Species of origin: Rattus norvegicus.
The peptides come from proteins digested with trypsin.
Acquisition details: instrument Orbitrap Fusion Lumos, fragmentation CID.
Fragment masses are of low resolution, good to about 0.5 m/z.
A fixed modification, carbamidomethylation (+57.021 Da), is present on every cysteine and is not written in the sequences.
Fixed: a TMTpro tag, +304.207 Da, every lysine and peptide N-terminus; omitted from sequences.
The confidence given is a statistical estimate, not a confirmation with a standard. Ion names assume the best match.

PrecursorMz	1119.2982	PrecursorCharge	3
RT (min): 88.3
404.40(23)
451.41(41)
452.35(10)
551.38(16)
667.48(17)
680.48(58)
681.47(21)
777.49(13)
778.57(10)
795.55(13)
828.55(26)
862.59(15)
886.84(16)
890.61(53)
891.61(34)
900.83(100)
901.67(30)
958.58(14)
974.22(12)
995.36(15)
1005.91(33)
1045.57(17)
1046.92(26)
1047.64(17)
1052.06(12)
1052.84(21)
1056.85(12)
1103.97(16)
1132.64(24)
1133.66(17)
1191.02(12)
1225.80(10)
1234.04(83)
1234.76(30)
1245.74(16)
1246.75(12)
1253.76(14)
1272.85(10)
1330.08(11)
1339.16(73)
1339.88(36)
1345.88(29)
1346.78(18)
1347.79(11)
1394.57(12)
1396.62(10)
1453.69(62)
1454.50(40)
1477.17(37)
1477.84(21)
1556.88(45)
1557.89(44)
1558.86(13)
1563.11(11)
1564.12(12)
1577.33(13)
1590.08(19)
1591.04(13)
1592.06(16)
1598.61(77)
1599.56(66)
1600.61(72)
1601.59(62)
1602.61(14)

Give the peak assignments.
y1 +K	451.41
y3 +TD	667.48
y4 +Q	795.55
y5 +Y	958.58
y6 +S	1045.57
y7 +S	1132.64
y8 +L	1245.74
y9 +T	1346.78
y11 +PL	1556.88
y12^2 +K	995.36
y13^2 +N	1052.06
y16^2 +PHE	1234.04
y18^2 +PL	1339.16
y20^2 +FE	1477.17
b1 +V	404.40
b2 +F	551.38
b3 +E	680.48
b4 +P	777.49
b5 +L	890.61
b8 +PHE	1253.76
b10^2 +NK	900.83
b12^2 +PL	1005.91
b20^2	1453.69
y19-H2O^2	1394.57
b14-H2O^2	1103.97
a5	862.59
a8	1225.80
y1+i	452.35
b3+i	681.47
b5+i	891.61
y7+i	1133.66
y8+i	1246.75
y9+i	1347.79
y11+i	1557.89

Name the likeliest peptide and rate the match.
1. VFEPLPHENKPLTLSSYQTDK, probability 0.99